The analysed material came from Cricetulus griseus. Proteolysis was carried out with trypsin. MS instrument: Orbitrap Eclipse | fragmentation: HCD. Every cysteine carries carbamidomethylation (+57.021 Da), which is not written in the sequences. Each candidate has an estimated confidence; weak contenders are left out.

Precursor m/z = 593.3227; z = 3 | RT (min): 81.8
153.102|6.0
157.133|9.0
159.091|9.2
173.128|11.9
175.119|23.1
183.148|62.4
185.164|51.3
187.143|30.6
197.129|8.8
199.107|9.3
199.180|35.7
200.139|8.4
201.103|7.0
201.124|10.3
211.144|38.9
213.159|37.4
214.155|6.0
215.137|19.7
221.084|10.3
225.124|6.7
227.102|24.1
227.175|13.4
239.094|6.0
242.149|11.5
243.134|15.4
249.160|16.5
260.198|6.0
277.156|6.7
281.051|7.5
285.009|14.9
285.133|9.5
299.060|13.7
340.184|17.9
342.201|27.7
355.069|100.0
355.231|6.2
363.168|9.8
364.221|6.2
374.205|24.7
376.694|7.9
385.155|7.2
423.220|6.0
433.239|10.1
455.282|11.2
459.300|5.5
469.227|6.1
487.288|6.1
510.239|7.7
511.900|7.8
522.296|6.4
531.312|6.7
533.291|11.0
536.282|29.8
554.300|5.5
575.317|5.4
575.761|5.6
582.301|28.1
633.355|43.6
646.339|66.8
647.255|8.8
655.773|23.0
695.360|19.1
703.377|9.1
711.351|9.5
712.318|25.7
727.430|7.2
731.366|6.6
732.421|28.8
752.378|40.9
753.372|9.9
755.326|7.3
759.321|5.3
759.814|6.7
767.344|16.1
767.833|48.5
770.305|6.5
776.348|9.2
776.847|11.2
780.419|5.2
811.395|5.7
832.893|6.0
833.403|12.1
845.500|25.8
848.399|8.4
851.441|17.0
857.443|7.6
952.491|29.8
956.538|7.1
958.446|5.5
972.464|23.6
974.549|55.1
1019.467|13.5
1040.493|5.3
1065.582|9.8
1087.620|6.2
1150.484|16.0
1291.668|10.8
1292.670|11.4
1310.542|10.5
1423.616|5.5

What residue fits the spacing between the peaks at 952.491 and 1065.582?
Difference 113.091, in line with leucine or isoleucine (L/I) (residue mass 113.084).

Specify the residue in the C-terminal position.
Arginine, R.

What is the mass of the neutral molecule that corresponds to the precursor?
With 1.00728 as the proton mass, (m/z − 1.00728) × 3 = 1776.946 Da.

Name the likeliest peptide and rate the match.
1) PIYLPEITVGPHQGTR [confident]

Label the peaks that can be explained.
- 175.119: y1
- 183.148: a2
- 211.144: b2
- 340.184: int. LPE
- 374.205: b3
- 376.694: y7^2
- 487.288: b4
- 533.291: y10^2
- 646.339: y12^2
- 695.360: y6
- 752.378: y7
- 851.441: y8
- 952.491: y9
- 1065.582: y10
- 1291.668: y12
- 1292.670: y12 M+1

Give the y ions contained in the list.
y1, y6, y7, y8, y9, y10 and y12.

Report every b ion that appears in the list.
b2, b3 and b4.

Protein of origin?
NADH dehydrogenase [ubiquinone] 1 alpha subcomplex subunit 10, mitochondrial (Ndufa10, A0A9J7FAQ6), residues 311 to 326; number of other genes with the same peptide: 1.